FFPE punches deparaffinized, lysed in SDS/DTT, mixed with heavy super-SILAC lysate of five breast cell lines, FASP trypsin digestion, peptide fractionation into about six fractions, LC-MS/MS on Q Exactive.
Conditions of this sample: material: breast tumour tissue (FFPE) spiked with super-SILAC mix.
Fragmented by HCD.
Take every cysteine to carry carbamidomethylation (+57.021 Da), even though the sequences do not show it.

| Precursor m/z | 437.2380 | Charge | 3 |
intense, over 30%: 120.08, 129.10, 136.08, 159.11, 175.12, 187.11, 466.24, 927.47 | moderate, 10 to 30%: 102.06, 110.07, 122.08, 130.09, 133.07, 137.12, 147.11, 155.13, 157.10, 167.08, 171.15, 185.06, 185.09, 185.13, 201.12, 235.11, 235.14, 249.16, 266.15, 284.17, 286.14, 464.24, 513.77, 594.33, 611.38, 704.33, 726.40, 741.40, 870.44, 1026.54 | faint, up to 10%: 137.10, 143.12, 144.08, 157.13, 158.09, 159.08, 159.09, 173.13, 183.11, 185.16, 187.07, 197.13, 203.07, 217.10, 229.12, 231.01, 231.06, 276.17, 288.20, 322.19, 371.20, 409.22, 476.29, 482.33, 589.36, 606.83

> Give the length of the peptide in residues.
12 residues.

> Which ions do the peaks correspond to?
175.12 is y1 | 322.19 is y2 | 409.22 is y3 | 466.24 is y4 | 594.33 is y5 | 741.40 is y6 | 371.20 is y6++ | 870.44 is y7 | 927.47 is y8 | 464.24 is y8++ | 1026.54 is y9 | 513.77 is y9++ | 606.83 is y11++ | 185.09 is b2 | 158.09 is y1-NH3 | 167.08 is b2-H2O | 266.15 is b3-H2O | 157.10 is a2 | 159.08 is int GE-CO | 159.11 is int SV-CO | 187.07 is int GE | 187.11 is int SV | 217.10 is int SF-H2O | 235.11 is int SF | 276.17 is int FK | 286.14 is int VGE | 102.06 is immonium E | 120.08 is immonium F

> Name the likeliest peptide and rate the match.
PSVVGEFKGSFR
Estimated confidence: 99%

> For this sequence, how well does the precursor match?
The mass error is +7.3 ppm, as the calculated m/z is 437.2348.

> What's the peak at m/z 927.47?
m/z: 927.47 | Ion: y8 | Description: the last 8 residues (GEFKGSFR), charge 1+